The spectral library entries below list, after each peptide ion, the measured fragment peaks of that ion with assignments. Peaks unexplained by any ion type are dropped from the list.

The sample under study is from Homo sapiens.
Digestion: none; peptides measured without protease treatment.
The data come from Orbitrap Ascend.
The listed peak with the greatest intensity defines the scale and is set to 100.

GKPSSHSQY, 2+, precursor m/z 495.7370
136.076	2	imm(Y)
169.097	3	b2-NH3+
182.081	3	y1+
186.124	17	b2+
225.099	1	int. SH
293.114	1	y2-NH3+
405.198	1	b8++
409.184	4	int. PSSH
534.234	2	y4+
594.303	1	b6+
621.265	2	y5+
624.274	8	int. PSSHSQ
708.295	4	y6+
787.337	8	y7-H2O+
788.329	5	y7-NH3+
791.380	100	b8-H2O+
805.349	86	y7+
ID confidence: very strong, 99%

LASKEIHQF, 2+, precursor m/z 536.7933
157.134	16	a2+
185.128	14	b2+
276.134	20	y2-H2O+
277.119	22	y2-NH3+
294.145	11	y2+
431.205	12	y3+
528.281	16	precursor-NH3++
673.330	16	y5+
779.442	50	b7+
888.459	100	y7+
907.500	48	b8+
959.495	47	y8+
ID confidence: very strong, 99%

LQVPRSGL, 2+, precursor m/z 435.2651
214.155	1	a2+
225.124	13	b2-NH3+
242.150	40	b2+
254.161	2	int. PR
341.219	4	b3+
353.230	1	int. VPR
415.230	1	y4-NH3+
432.257	3	y4+
512.283	4	y5-NH3+
529.310	95	y5+
610.365	2	y6-H2O+
611.350	2	y6-NH3+
628.378	100	y6+
738.431	11	b7+
739.411	21	y7-NH3+
756.437	19	y7+
ID confidence: strong, 95%